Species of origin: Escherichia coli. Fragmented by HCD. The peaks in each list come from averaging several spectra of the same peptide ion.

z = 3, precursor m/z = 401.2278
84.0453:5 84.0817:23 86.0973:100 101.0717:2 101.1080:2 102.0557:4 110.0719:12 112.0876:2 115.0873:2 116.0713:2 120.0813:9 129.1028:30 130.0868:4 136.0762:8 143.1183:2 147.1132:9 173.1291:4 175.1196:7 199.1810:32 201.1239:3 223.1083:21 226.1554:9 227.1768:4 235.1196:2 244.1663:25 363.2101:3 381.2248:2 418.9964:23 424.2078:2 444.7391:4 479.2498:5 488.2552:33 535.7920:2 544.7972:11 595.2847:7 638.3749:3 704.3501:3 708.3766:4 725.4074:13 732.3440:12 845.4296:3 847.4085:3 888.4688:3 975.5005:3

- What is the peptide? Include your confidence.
  * LISYSTRHPK | 99%

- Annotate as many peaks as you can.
  immonium K-NH3 = 84.0817 | immonium L/I = 86.0973 | immonium K = 101.1080 | immonium H = 110.0719 | immonium R-NH3 = 112.0876 | y1-H2O = 129.1028 | y1-NH3 = 130.0868 | immonium Y = 136.0762 | y1 = 147.1132 | int. IS-CO = 173.1291 | a2 = 199.1810 | int. IS = 201.1239 | y2-H2O = 226.1554 | b2 = 227.1768 | int. HP = 235.1196 | y2 = 244.1663 | y6^2 = 363.2101 | y3 = 381.2248 | y7^2 = 444.7391 | y8-H2O^2 = 479.2498 | y8^2 = 488.2552 | y9-H2O^2 = 535.7920 | y9^2 = 544.7972 | y5 = 638.3749 | y6-NH3 = 708.3766 | y6 = 725.4074 | y7 = 888.4688 | y8 = 975.5005

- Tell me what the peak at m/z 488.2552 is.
  The peak at m/z 488.2552 is assigned to y8^2, which represents the last 8 residues (SYSTRHPK), charge 2+.

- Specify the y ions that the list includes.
  y1, y2, y3, y5, y6, y7, y8 and y9.

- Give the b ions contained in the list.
  b2.